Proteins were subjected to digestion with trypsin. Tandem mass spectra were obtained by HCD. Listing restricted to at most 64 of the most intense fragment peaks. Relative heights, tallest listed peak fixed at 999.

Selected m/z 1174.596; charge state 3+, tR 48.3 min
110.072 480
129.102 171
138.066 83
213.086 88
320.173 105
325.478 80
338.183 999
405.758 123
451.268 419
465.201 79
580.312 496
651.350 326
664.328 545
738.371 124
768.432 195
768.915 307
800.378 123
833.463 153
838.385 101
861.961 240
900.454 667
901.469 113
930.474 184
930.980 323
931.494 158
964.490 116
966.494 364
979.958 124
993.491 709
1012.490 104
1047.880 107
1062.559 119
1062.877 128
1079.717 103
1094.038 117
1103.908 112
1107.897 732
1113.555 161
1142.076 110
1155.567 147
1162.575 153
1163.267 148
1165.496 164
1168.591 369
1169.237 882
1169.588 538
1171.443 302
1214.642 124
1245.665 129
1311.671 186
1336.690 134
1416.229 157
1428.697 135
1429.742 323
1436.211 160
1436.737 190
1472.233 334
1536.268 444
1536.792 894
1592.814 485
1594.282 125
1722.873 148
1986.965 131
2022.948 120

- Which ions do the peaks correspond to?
  110.072 = H immonium, 129.102 = y1-H2O, 320.173 = b3-H2O, 338.183 = b3, 451.268 = b4, 580.312 = b5, 651.350 = b6, 664.328 = y6, 738.371 = b7, 768.915 = y14(2+), 833.463 = b8-H2O, 900.454 = y8, 930.474 = y17(2+), 930.980 = y17(2+) 13C, 966.494 = b9, 993.491 = b17(2+), 1107.897 = y29(3+), 1113.555 = y10, 1155.567 = b20(2+), 1168.591 = precursor-H2O(3+), 1311.671 = b23(2+), 1336.690 = b12, 1429.742 = b25(2+), 1436.211 = y25(2+), 1536.268 = y27(2+), 1536.792 = y14, 1592.814 = y28(2+), 1594.282 = b28(2+), 1722.873 = y16

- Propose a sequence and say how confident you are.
  SLHLEASLDKELYYHGEPLNVNVHVTNNSTK
Probability: 99%